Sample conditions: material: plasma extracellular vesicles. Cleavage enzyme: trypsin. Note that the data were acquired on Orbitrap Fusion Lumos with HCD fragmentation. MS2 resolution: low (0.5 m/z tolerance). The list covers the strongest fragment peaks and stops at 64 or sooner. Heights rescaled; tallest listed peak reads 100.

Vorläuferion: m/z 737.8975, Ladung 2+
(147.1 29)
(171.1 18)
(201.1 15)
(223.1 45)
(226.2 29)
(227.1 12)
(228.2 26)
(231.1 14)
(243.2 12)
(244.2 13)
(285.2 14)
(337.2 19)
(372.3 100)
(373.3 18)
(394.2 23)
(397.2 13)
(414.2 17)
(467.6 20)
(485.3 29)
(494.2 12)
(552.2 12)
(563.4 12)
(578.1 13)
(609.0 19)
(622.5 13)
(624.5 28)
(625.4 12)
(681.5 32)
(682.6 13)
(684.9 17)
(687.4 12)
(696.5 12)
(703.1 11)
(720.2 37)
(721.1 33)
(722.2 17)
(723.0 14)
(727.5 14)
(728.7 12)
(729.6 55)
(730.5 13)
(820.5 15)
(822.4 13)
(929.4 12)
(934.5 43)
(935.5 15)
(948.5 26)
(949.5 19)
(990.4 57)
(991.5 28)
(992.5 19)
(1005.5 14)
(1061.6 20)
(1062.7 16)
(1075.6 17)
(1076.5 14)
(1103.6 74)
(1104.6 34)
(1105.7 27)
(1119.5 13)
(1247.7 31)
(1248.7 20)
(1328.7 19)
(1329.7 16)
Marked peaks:
147.1	y1
372.3	y3
485.3	y4
820.5	y7
948.5	y8
1061.6	y9
1247.7	y11
624.5	y11^2
681.5	y12^2
228.2	b2
285.2	b3
414.2	b4
990.4	b9
1103.6	b10
1328.7	b12
397.2	b4-17
822.4	b8-17
1075.6	a10
373.3	y3 M+1
949.5	y8 M+1
991.5	b9 M+1
1062.7	y9 M+1
1104.6	b10 M+1
1248.7	y11 M+1
1329.7	b12 M+1
Suggested sequence: LNGEIQALELPQK + a sodium ion in place of a proton (+21.982 Da) (site open)
How sure: 0.90
Other possibilities: none found
Precursor neutral mass: 1473.780 Da